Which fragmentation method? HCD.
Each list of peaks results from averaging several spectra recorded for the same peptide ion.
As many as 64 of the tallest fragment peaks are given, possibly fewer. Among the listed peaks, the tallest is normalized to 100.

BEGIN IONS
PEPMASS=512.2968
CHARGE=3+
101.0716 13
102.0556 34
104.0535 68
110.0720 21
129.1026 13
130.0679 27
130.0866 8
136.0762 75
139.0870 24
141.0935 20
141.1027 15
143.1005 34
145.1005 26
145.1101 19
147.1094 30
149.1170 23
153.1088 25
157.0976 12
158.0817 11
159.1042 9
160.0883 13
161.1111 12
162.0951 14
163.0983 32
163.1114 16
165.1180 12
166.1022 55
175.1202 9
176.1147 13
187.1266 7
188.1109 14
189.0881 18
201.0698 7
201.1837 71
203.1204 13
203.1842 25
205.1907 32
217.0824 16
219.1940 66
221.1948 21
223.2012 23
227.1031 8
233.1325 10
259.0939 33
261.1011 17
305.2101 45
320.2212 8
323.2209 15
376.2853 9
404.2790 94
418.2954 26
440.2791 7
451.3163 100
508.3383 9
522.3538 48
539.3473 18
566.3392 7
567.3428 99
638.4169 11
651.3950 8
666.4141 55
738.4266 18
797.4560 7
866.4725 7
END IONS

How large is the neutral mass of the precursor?
It is 1533.869 Da, since (m/z − 1.00728) × 3 gives that value.

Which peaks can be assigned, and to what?
y1 +K[iTRAQ8plex] (451.3163); y2 +A (522.3538); y3 +E (651.3950); y4 +S (738.4266); b1 +[iTRAQ8plex]-V (404.2790); b2 +Y (567.3428); b3 +V (666.4141); b4 +M (797.4560); b5-18 (866.4725); a1 (376.2853); a2 (539.3473); a3 (638.4169); imm. E (102.0556); imm. M (104.0535); imm. Y (136.0762); intact tag (305.2101)

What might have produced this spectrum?
[iTRAQ8plex]-VYVMSEAK[iTRAQ8plex]
Assignment confidence: secure, 99%
Close rivals: none found